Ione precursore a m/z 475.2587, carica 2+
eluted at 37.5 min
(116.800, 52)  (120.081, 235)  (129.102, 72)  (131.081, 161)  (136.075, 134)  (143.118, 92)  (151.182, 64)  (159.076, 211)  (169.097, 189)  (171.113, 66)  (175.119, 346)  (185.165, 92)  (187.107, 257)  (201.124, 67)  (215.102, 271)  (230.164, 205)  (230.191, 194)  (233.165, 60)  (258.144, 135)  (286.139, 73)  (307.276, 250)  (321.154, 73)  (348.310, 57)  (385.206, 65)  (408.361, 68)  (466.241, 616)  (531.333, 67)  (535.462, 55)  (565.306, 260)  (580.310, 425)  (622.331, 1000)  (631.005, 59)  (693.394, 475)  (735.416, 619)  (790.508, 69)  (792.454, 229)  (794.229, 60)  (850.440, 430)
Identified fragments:
| m/z | ion |
|---|---|
| 175.119 | y1+ |
| 466.241 | y4+ |
| 565.306 | y5+ |
| 622.331 | y6+ |
| 735.416 | y7+ |
| 850.440 | y8+ |
| 215.102 | b2+ |
| 385.206 | b4+ |
| 321.154 | y2-NH3+ |
| 187.107 | a2+ |
| 143.118 | internal-LG-CO |
| 171.113 | internal-LG |
| 286.139 | internal-DLG |
| 136.075 | imm. Y |
Match: VDLGVGAYR
Posterior probability: 99%
Modifications: none | Elemental formula: C42H68N12O13 | Monoisotopic mass: 948.5029 Da | Mass error: -0.0 ppm | Explained intensity: 55% | Bonds covered: 6 of 8 | Protein match: Aspartate aminotransferase (A0A0K8RKI9) | Location: 31-39 | Protein's organism: Ixodes ricinus | Measured neutral mass: 948.503 Da | Residues whose order the peaks leave open: G6-Y8

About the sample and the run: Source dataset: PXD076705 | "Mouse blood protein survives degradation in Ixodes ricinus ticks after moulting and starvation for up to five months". This sample is of Ixodes ricinus origin. Sample conditions: material: whole tick protein extract (pooled ticks). Peptides were produced with trypsin as the protease. The measurements used Q Exactive HF as the mass spectrometer and HCD for fragmentation.